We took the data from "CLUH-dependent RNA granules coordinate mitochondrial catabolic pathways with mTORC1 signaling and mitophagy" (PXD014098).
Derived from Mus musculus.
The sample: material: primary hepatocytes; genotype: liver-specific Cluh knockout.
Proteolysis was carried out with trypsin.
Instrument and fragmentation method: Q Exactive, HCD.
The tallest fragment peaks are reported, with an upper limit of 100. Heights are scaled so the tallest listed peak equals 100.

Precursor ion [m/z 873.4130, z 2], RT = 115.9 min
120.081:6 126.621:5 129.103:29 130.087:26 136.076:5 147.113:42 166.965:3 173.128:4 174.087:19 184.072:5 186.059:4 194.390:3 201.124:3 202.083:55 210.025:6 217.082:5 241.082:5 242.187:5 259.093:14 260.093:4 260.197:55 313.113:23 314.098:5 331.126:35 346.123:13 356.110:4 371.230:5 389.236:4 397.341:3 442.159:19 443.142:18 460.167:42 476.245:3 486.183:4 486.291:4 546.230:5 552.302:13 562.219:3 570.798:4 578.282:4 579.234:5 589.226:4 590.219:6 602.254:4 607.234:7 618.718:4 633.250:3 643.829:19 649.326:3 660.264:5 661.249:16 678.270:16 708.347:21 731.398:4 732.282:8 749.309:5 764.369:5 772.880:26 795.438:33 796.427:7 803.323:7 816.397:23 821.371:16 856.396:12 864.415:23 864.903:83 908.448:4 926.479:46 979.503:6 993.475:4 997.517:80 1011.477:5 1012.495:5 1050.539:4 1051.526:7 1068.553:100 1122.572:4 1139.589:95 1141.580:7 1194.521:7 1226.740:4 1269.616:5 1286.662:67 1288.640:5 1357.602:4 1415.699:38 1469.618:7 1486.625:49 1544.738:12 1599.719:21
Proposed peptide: NSEEFAAAMSRYELK
Probability: 99%
Calculated mass: 1744.8090 Da
Matched intensity: 89%
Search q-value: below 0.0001
Neutral mass: 1744.811 Da
Peak labels:
  147.113 y1+
  260.197 y2+
  389.236 y3+
  552.302 y4+
  795.438 y6+
  926.479 y7+
  997.517 y8+
  1068.553 y9+
  1139.589 y10+
  1286.662 y11+
  643.829 y11++
  1415.699 y12+
  708.347 y12++
  1544.738 y13+
  772.880 y13++
  816.397 y14++
  202.083 b2+
  331.126 b3+
  460.167 b4+
  607.234 b5+
  678.270 b6+
  749.309 b7+
  1194.521 b11+
  1357.602 b12+
  1486.625 b13+
  1599.719 b14+
  129.103 y1-H2O+
  130.087 y1-NH3+
  242.187 y2-H2O+
  371.230 y3-H2O+
  979.503 y8-H2O+
  1050.539 y9-H2O+
  1051.526 y9-NH3+
  1122.572 y10-NH3+
  1269.616 y11-NH3+
  764.369 y13-NH3++
  184.072 b2-H2O+
  313.113 b3-H2O+
  314.098 b3-NH3+
  442.159 b4-H2O+
  443.142 b4-NH3+
  589.226 b5-H2O+
  590.219 b5-NH3+
  660.264 b6-H2O+
  661.249 b6-NH3+
  732.282 b7-NH3+
  803.323 b8-NH3+
  1469.618 b13-NH3+
  174.087 a2+
  864.415 prec-H2O++
  864.903 prec-NH3++
  217.082 internal SE
  241.082 internal EE-H2O
  259.093 internal EE
  346.123 internal SEE
  120.081 Imm-F
  136.076 Imm-Y